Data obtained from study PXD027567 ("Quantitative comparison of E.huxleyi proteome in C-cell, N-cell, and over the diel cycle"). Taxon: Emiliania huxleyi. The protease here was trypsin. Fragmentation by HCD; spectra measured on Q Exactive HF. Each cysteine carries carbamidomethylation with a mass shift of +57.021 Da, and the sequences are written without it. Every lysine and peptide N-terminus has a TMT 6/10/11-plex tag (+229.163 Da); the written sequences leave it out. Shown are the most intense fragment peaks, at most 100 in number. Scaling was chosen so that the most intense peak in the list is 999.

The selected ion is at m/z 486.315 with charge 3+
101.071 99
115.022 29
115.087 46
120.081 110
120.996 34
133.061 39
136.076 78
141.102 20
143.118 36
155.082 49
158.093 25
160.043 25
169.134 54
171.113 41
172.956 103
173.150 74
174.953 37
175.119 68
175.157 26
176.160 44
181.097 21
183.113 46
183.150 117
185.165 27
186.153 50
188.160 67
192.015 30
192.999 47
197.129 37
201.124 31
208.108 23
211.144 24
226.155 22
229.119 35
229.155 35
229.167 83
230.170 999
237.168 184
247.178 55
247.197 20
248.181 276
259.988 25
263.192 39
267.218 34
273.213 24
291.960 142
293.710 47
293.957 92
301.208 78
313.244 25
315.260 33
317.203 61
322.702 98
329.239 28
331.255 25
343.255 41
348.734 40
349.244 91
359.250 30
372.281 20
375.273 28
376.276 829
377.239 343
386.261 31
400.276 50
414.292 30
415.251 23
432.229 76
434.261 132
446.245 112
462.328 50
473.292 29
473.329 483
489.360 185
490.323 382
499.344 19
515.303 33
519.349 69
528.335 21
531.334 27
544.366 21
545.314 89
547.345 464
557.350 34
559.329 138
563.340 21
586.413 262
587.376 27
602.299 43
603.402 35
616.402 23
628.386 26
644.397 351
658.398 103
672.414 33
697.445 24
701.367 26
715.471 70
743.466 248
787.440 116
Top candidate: FLPGVQPLK, moderate; FGIPVVAAPK, very low
Precursor neutral mass: 1455.923 Da
Peak labels under the best match:
- 101.071: immonium Q
- 120.081: immonium F
- 230.170: tag ion
- 293.710: y3^2
- 349.244: a1
- 359.250: y1-17
- 376.276: y1
- 377.239: b1
- 462.328: a2
- 489.360: y2
- 490.323: b2
- 586.413: y3
- 587.376: b3
- 616.402: a4
- 644.397: b4
- 697.445: y4-17
- 715.471: a5
- 743.466: b5